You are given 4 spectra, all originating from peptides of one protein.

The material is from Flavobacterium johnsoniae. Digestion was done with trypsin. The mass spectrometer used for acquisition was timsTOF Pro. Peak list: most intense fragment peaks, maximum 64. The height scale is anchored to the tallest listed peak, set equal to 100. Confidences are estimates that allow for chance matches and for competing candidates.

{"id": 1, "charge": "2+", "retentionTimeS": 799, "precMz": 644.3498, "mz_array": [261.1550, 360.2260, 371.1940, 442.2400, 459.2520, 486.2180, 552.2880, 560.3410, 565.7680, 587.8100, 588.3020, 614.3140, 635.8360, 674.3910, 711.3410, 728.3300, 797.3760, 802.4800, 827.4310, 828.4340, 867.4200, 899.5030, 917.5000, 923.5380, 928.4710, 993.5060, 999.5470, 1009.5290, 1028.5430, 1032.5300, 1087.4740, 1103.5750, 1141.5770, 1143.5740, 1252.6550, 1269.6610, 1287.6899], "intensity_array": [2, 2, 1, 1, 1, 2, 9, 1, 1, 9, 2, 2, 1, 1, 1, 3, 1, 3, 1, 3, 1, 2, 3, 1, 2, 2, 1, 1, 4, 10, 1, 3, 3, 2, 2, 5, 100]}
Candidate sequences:
1. LAADDKNVTVNK - 99%
Assignments:
parent 1287.6899
y(9) 1032.5300
y(10)++ 552.2880
y(11)++ 587.8100
y(8) 917.5000
y(7) 802.4800
y(10) 1103.5750
b(11) 1141.5770
b(6) 614.3140
y(8)-H2O 899.5030
y(2) 261.1550
b(9) 928.4710
y(3) 360.2260
b(5) 486.2180
y(8)++ 459.2520
parent-NH3++ 635.8360
y(5) 560.3410
y(6) 674.3910
b(7)-NH3 711.3410
b(4) 371.1940
b(8) 827.4310
b(10)-H2O 1009.5290

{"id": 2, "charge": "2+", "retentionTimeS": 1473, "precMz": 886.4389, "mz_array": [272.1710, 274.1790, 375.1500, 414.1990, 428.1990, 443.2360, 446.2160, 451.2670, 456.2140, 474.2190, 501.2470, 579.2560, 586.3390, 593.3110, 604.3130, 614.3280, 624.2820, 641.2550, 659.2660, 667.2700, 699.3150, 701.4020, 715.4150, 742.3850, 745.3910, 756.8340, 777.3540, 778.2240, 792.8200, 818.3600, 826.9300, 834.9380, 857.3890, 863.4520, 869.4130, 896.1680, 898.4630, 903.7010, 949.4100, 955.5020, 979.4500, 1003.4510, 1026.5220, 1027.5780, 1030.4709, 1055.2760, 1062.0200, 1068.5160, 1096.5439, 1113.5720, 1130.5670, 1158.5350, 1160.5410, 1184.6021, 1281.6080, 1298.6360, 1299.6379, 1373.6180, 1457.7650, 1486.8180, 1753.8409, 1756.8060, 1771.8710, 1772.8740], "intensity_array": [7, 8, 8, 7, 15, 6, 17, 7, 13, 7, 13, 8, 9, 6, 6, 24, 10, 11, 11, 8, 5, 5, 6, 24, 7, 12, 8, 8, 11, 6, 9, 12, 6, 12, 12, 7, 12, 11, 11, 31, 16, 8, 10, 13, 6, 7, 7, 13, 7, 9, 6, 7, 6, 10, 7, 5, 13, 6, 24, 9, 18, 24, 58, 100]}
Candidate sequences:
1. TTDGVNASAGGVQINDPR - 99%
Assignments:
y(9) 955.5020
y(6) 742.3850
y(5) 614.3280
b(5)-H2O 456.2140
y(4) 501.2470
y(8) 898.4630
y(12) 1184.6021
y(10) 1026.5220
y(11) 1113.5720
b(4) 375.1500
y(11)-NH3 1096.5439
b(13) 1158.5350
y(13)-NH3 1281.6080
y(2) 272.1710
b(5) 474.2190
b(12) 1030.4709
y(13) 1298.6360

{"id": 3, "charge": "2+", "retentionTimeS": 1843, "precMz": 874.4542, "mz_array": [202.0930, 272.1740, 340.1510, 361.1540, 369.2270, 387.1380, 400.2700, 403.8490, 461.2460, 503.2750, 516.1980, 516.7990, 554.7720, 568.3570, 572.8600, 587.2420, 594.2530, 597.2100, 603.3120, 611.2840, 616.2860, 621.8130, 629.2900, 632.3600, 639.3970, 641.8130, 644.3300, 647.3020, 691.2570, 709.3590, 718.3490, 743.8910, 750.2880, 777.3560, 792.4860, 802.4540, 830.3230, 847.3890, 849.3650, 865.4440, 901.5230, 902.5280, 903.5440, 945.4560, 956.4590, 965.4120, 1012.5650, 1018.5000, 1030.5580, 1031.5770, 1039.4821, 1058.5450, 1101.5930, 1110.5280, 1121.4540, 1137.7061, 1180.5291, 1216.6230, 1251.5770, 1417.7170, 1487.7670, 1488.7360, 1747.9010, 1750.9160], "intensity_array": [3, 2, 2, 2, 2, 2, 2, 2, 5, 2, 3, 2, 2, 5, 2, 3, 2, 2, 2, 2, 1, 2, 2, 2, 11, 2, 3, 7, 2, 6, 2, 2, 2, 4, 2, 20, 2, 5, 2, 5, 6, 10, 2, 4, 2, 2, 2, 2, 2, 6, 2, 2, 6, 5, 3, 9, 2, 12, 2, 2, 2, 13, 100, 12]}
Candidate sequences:
1. FLAQ[Deamidated]ADAEVYAPAKPR - 95%
Assignments:
parent 1747.9010
y(7) 802.4540
y(11) 1216.6230
y(6) 639.3970
b(6) 647.3020
y(10) 1101.5930
y(8) 901.5230
parent-H2O++ 865.4440
y(5) 568.3570
b(8) 847.3890
b(4) 461.2460
y(12)++ 644.3300
y(14) 1487.7670
y(9) 1030.5580
b(11) 1180.5291
b(7) 718.3490
y(3) 400.2700
b(6)-H2O 629.2900
y(9)-H2O 1012.5650
y(2) 272.1740

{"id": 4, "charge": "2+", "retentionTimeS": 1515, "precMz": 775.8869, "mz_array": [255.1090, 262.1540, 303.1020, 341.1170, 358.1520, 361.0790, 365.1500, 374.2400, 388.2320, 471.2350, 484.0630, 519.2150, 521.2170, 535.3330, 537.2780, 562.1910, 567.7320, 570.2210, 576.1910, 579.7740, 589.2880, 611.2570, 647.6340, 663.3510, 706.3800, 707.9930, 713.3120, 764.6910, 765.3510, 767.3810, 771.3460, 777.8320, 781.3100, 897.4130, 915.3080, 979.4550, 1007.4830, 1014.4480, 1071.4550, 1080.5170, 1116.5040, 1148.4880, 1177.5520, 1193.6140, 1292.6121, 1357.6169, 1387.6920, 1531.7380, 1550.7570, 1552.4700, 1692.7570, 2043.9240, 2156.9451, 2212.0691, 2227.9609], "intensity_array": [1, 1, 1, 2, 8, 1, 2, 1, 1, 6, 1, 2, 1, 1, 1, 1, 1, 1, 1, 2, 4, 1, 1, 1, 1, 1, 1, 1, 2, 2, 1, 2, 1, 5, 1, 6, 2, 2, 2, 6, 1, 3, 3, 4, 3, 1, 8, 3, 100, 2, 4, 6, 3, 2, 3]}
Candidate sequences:
1. YH[Carbamidomethyl]LGQDGSVYLNK - 90%
Assignments:
parent 1550.7570
b(2) 358.1520
y(12) 1387.6920
b(3) 471.2350
y(10) 1080.5170
y(11) 1193.6140
b(9) 1014.4480
parent-NH3++ 767.3810
y(3) 374.2400
b(6) 771.3460
y(6)-NH3 706.3800

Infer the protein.
Starch-binding associating with outer membrane (SAMN05444388_102377, A0A1M5J402).

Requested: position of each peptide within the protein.
FLAQADAEVYAPAKPR (166-181), LAADDKNVTVNK (200-211), YHLGQDGSVYLNK (231-243), TTDGVNASAGGVQINDPR (443-460).

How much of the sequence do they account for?
covered=59; length=577 residues; coverage=10%